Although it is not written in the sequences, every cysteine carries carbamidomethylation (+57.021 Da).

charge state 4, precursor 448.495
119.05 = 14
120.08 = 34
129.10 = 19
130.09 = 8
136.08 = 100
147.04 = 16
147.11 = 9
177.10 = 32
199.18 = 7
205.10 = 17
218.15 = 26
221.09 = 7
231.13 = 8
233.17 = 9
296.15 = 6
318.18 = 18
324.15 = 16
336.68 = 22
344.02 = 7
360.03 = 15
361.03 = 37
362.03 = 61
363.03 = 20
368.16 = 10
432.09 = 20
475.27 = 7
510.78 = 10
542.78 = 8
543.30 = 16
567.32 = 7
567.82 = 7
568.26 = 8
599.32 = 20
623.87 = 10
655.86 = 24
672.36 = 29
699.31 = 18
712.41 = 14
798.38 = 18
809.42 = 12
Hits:
1. YGFLLLM(+15.99)KHPEVEAK (99%)
Mods: oxidation on M7 | Chemical formula: C84H131N19O22S | Calculated monoisotopic mass: 1789.9437 Da | Precursor neutral mass: 1789.951 Da | Order not fixed by the main ion series: M7-K8, P10-E13
Peak annotations:
m/z 147.11: y1
m/z 218.15: y2
m/z 672.36: y6
m/z 336.68: y6 2+
m/z 809.42: y7
m/z 542.78: y9 2+
m/z 599.32: y10 2+
m/z 655.86: y11 2+
m/z 712.41: y12 2+
m/z 475.27: y12 3+
m/z 543.30: y14 3+
m/z 221.09: b2
m/z 368.16: b3
m/z 129.10: y1-H2O
m/z 130.09: y1-NH3
m/z 510.78: y9-CH4SO 2+
m/z 567.32: y10-CH4SO 2+
m/z 623.87: y11-CH4SO 2+
m/z 177.10: GF-CO internal
m/z 205.10: GF internal
m/z 318.18: GFL internal
m/z 120.08: immonium F
m/z 136.08: immonium Y
m/z 567.82: y10-CH4SO 2+ 13C

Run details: Sample from Homo sapiens. The sample was digested using trypsin. Precursors were fragmented using HCD.